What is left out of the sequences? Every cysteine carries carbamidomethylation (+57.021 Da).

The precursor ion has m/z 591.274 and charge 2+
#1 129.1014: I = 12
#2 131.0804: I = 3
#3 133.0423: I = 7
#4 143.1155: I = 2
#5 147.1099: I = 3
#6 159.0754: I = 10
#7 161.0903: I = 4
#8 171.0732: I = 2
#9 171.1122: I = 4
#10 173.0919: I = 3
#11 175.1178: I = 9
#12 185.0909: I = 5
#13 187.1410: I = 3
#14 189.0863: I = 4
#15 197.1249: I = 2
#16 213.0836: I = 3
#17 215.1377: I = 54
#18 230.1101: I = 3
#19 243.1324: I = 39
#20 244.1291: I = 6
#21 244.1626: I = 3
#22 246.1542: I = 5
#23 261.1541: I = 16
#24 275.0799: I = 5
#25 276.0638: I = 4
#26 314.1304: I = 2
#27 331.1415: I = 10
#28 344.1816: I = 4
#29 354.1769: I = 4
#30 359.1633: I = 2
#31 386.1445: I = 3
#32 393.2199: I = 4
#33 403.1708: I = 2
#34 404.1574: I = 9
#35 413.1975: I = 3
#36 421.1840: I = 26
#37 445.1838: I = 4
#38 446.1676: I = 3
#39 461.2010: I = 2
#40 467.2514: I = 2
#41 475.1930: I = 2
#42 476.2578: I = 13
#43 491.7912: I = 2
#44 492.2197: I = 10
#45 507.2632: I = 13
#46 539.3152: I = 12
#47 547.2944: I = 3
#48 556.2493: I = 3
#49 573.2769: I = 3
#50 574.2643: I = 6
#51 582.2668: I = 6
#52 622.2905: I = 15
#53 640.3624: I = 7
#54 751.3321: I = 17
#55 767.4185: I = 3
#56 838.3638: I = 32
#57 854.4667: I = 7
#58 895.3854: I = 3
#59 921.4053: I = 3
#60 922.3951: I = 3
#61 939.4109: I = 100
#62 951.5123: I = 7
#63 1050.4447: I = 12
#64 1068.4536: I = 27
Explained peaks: 175.1178 -> y1, 246.1542 -> y2, 393.2199 -> y3, 507.2632 -> y4, 622.2905 -> y5, 751.3321 -> y6, 838.3638 -> y7, 939.4109 -> y8, 1068.4536 -> y9, 243.1324 -> b2, 344.1816 -> b3, 921.4053 -> y8-H2O, 461.2010 -> y8-H2O²⁺, 1050.4447 -> y9-H2O, 413.1975 -> b4-H2O, 215.1377 -> a2, 582.2668 -> precursor-H2O²⁺, 161.0903 -> int TS-CO, 189.0863 -> int TS
Candidates:
#1 IETSEDNFAR (0.99)
Elemental formula: C49H76N14O20 | Matched intensity: 59% | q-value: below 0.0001 | Species: Caenorhabditis elegans | Order not shown by the fragments: none

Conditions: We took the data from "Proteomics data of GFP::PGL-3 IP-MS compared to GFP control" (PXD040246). The sample was sourced from Caenorhabditis elegans. The protease used was trypsin. Instrument: Orbitrap Exploris 480; fragmentation: HCD.